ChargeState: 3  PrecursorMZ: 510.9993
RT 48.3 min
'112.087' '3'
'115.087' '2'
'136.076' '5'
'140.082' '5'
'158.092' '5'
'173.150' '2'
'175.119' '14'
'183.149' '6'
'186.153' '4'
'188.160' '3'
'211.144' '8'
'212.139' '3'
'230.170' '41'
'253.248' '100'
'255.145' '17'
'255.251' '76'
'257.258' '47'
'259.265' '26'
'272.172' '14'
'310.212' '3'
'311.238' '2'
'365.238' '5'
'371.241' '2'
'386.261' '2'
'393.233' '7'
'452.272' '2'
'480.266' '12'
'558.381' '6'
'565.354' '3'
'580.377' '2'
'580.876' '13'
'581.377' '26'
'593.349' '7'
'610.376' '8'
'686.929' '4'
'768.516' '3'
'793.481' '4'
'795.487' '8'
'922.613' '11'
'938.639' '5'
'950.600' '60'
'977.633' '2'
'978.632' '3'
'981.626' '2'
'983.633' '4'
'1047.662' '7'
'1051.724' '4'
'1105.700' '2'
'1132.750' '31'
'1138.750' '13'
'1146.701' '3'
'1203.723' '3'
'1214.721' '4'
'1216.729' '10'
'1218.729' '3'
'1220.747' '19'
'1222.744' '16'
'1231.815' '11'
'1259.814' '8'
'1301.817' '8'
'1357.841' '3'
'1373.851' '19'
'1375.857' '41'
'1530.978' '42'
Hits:
1) (tmt)-YSLK(tmt)PLVPR | confident, 99%
Mass error: +4.0 ppm
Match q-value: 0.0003
Measured neutral mass: 1529.976 Da
Interpreted peaks: y1 at 175.12, y2 at 272.17, y3 at 371.24, y5 at 581.38, y6 at 938.64, y7 at 1051.72, y8 at 1138.75, b1 at 393.23, b2 at 480.27, b3 at 593.35, b4 at 950.60, b5 at 1047.66, b6 2+ at 580.88, b7 at 1259.81, y1-NH3 at 158.09, y2-NH3 at 255.15, a1 at 365.24, a2 at 452.27, a3 at 565.35, a4 at 922.61, a7 at 1231.82, parent at 1530.98, internal-PLV at 310.21, internal-SLK(tmt) at 558.38, immonium R-NH3 at 112.09, immonium Y at 136.08, whole tag at 230.17

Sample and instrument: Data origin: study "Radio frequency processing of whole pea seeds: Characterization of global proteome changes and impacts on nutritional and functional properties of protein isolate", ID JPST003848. Source organism: Lathyrus oleraceus subsp. oleraceus. Protein isolate from pea seeds, TMT labelling, fractionation into 8 fractions per plex, LC-MS/MS on Q Exactive. Sample conditions: material: seed protein isolate. Proteins were digested with trypsin. Acquisition instrument: Q Exactive.